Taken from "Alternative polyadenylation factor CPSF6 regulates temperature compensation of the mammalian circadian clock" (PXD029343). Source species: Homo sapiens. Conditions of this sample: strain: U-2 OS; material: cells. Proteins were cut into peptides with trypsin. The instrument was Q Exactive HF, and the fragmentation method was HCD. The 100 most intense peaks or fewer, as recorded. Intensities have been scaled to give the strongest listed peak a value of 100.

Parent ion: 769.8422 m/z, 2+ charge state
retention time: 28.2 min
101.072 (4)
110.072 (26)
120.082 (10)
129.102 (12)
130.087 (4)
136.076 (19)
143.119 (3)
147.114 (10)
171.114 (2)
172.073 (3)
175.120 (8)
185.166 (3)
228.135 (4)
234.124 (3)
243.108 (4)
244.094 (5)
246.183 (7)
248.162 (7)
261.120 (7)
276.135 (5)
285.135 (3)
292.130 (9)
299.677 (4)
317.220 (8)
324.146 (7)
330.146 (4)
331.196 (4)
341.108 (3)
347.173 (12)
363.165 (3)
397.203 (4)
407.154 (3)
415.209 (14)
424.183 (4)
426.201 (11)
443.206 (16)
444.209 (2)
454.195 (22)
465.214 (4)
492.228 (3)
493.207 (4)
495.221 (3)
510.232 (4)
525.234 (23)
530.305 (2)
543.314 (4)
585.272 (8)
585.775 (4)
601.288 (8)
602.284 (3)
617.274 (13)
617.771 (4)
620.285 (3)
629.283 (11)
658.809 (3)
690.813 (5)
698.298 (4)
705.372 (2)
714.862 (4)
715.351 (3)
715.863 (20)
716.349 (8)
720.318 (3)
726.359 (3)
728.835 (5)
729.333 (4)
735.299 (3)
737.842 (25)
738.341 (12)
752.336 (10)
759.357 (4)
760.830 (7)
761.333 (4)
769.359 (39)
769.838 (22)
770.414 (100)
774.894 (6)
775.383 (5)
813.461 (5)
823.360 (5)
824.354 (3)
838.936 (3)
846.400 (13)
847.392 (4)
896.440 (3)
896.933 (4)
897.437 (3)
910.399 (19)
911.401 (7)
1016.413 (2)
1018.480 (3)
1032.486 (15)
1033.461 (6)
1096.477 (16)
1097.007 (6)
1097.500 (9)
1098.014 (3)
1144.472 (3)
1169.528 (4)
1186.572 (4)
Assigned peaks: 101.072 Imm-Q, 110.072 Imm-H, 120.082 Imm-F, 129.102 y1-H2O, 130.087 y1-NH3, 147.114 y1, 248.162 y2, 331.196 y3-CH4SO, 415.209 a4, 443.206 b4, 444.209 b4 isotope, 585.272 y10-CH4SO^2+, 585.775 y10-CH4SO^2+ isotope, 601.288 a5, 617.274 y10^2+, 617.771 y10^2+ isotope, 629.283 b5, 658.809 y11-CH4SO^2+, 690.813 y11^2+, 698.298 b6-H2O, 737.842 precursor-CH4SO^2+, 738.341 precursor-CH4SO^2+ isotope, 760.830 precursor-H2O^2+, 761.333 precursor-H2O^2+ isotope, 769.838 precursor^2+, 823.360 y7, 846.400 y8-CH4SO, 910.399 y8, 911.401 y8 isotope, 1016.413 b9, 1096.477 y9, 1144.472 b10
Top candidate: GTFHWSGNEQM(ox)TK (very high)
Elemental formula: C66H95N19O22S